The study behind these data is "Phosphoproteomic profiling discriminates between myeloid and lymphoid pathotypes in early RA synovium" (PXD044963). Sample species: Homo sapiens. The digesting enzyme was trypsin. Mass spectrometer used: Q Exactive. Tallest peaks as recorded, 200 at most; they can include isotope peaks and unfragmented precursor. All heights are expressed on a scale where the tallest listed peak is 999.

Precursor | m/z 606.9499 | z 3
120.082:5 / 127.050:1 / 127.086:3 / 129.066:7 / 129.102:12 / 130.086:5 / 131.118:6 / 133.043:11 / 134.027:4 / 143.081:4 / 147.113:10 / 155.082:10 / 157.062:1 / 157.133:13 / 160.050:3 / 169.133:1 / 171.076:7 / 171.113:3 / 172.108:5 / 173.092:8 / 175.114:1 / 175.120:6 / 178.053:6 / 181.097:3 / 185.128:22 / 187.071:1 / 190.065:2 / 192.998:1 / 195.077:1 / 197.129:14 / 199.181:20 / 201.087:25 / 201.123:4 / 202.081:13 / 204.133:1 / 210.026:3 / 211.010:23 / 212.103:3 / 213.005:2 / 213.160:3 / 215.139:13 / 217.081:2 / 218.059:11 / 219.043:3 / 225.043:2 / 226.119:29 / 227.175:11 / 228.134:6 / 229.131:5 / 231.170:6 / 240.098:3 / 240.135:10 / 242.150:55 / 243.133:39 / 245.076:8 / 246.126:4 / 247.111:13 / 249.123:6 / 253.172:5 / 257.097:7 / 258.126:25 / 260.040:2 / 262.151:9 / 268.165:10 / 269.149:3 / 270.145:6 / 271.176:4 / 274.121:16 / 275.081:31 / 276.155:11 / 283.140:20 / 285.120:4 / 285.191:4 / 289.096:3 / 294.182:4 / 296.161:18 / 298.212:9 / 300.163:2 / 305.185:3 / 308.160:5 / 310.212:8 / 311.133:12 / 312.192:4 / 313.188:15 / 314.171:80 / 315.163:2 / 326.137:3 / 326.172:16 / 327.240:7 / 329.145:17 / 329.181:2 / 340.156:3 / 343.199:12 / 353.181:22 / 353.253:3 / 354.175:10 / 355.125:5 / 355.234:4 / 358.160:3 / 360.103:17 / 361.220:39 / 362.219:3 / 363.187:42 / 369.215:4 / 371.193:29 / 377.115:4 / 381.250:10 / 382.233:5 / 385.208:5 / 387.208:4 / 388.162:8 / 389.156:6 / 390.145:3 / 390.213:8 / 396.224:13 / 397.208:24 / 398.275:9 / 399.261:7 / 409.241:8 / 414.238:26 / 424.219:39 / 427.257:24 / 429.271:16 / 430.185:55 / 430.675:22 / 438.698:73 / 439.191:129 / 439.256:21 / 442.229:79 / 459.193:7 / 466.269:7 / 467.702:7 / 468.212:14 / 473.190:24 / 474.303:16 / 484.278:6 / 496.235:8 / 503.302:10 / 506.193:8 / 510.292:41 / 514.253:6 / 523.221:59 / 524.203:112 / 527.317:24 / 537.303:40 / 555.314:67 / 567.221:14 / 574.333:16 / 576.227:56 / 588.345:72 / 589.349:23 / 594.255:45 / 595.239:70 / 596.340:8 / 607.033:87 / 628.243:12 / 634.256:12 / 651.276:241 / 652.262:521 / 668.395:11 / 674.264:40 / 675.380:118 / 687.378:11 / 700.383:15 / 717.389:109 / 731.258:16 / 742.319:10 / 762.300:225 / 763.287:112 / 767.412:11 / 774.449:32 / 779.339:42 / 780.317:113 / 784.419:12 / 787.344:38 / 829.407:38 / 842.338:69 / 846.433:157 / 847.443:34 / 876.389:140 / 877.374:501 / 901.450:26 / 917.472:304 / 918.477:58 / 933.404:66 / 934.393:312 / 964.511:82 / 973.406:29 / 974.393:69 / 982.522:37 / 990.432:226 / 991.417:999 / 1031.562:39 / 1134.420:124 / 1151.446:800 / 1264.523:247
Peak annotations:
127.086 → GP-CO internal
129.066 → b2
129.102 → y1-H2O
130.086 → y1-NH3
133.043 → imm(C(cam))
147.113 → y1
155.082 → GP internal
157.133 → AL-CO internal
173.092 → y3-H2O 2+
185.128 → AL internal
187.071 → Q(+0.98)G internal
190.065 → C(+57.02)G-CO internal
199.181 → LL-CO internal
201.087 → EA internal
212.103 → GGP internal
215.139 → LE-CO internal
217.081 → SE internal
218.059 → C(+57.02)G internal
227.175 → LL internal
242.150 → b3
243.133 → LE internal
246.126 → LC(+57.02)-CO internal
274.121 → LC(+57.02) internal
275.081 → C(+57.02)GG internal
276.155 → y2
289.096 → GAC(+57.02) internal
296.161 → ALE-H2O internal
298.212 → ALL internal
314.171 → ALE internal
343.199 → a4
353.181 → b4-H2O
363.187 → y3
371.193 → b4
377.115 → C(+57.02)SE internal
385.208 → ALEA internal
387.208 → LLC(+57.02) internal
388.162 → LC(+57.02)GG internal
414.238 → a5
424.219 → b5-H2O
427.257 → LEAL internal
430.185 → y8-H2O 2+
430.675 → y8-NH3 2+
439.191 → y8 2+
442.229 → b5
459.193 → y9-NH3 2+
467.702 → y9 2+
506.193 → y4-NH3
523.221 → y4
527.317 → a6
537.303 → b6-H2O
555.314 → b6
567.221 → y11-H2O 2+
576.227 → y11 2+
594.255 → y5
634.256 → y6-NH3
651.276 → y6
668.395 → b7
762.300 → y7-H2O
763.287 → y7-NH3
780.317 → y7
877.374 → y8
934.393 → y9
973.406 → y10-H2O
974.393 → y10-NH3
991.417 → y10
1134.420 → y11-NH3
1151.446 → y11
1264.523 → y12
Peptide call: GALEALLC(+57.02)GGPQ(+0.98)GAC(+57.02)SEK (0.85)
PTMs: carbamidomethylation on C8, deamidation on Q12 and carbamidomethylation on C15
Formula: C74H123N21O28S2
Calculated mass: 1817.8288 Da
Error: -0.5 ppm
Matched intensity: 59%
Cleavages seen: 16 of 17
From protein: Marginal zone B- and B1-cell-specific protein (MZB1, Q8WU39)
Organism: Homo sapiens
Neutral mass: 1817.828 Da
Residues whose order the peaks leave open: G1-A2